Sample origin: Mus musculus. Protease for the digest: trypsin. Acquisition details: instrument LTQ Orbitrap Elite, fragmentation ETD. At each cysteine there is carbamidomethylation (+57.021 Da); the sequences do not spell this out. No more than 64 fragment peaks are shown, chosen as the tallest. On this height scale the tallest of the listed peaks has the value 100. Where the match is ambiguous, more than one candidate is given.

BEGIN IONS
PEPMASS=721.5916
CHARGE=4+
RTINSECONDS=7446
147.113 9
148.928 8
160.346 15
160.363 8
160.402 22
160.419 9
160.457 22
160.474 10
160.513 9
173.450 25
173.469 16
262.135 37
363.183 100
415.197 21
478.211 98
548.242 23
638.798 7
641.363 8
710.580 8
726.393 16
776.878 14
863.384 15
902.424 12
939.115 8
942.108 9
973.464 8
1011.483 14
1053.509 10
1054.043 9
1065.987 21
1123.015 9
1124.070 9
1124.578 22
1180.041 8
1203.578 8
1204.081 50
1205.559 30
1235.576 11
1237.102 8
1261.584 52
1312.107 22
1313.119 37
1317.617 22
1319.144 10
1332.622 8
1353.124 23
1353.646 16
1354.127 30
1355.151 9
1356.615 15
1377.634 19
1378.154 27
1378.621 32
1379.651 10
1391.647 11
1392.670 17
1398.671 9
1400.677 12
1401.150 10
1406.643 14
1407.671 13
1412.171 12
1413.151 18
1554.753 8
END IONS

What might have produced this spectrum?
YAYLLESTMNEYIEQRKPCDTMK
Assignment confidence: secure

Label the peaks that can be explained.
| m/z | ion |
|---|---|
| 363.183 | z3 |
| 478.211 | z4 |
| 1261.584 | c20++ |
| 1204.081 | c19++ |
| 262.135 | z2 |
| 1312.107 | c21++ |
| 1124.578 | c18++ isotope |
| 415.197 | c3 |
| 1377.634 | c22++ |
| 863.384 | z7 |
| 1011.483 | c16++ |
| 776.878 | z12++ |
| 1235.576 | z20++ |
| 1124.070 | c18++ |
| 147.113 | y1 |
| 641.363 | c5 |
| 1332.622 | c11 |
| 1203.578 | c10 |
| 638.798 | z10++ |

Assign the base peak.
The ion at m/z 363.183 is z3, corresponding to the last 3 residues (TMK), charge 1+.